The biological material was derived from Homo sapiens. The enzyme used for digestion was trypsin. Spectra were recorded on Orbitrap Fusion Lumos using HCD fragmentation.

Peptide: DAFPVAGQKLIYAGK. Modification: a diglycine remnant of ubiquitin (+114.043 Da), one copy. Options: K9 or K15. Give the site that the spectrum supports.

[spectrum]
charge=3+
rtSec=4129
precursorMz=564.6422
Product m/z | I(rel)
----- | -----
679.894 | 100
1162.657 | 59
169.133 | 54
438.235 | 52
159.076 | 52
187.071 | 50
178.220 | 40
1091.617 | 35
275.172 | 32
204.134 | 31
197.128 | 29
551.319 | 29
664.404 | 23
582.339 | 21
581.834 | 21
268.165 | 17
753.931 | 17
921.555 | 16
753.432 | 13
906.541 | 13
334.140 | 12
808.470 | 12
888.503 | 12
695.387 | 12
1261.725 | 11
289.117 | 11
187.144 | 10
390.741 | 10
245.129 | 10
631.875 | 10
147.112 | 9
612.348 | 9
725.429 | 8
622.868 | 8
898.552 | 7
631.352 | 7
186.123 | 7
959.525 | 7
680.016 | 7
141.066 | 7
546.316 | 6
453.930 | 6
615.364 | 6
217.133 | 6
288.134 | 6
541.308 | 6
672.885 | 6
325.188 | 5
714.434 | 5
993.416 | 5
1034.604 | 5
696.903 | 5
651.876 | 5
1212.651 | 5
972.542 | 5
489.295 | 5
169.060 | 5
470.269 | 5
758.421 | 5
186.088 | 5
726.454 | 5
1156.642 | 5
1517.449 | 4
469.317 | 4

Site assignment: K9 (DAFPVAGQK(+114.04)LIYAGK). Putting the modification on K9 matches y2 at 204.134, y3 at 275.172 and y4 at 438.235; putting it on K15 does not.

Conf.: 99%
Assignments: y1 at 147.112; a2 at 159.076; b2-H2O at 169.060; internal PV-CO at 169.133; internal GQ at 186.088; y2-H2O at 186.123; b2 at 187.071; internal PV at 197.128; y2 at 204.134; internal FP-CO at 217.133; internal FP at 245.129; internal PVA at 268.165; y3 at 275.172; internal PVAG at 325.188; b3 at 334.140; y4 at 438.235; internal K(+114.04)LI at 469.317; internal GQK(+114.04)L at 541.308; y9^2+ at 546.316; y5 at 551.319; y10^2+ at 581.834; y10^2+ isotope at 582.339; y6 at 664.404; y12^2+ at 679.894; internal PVAGQK(+114.04) at 695.387; y13^2+ at 753.432; y13^2+ isotope at 753.931; y7 at 906.541; y8 at 1034.604; y9 at 1091.617; y10 at 1162.657; y11 at 1261.725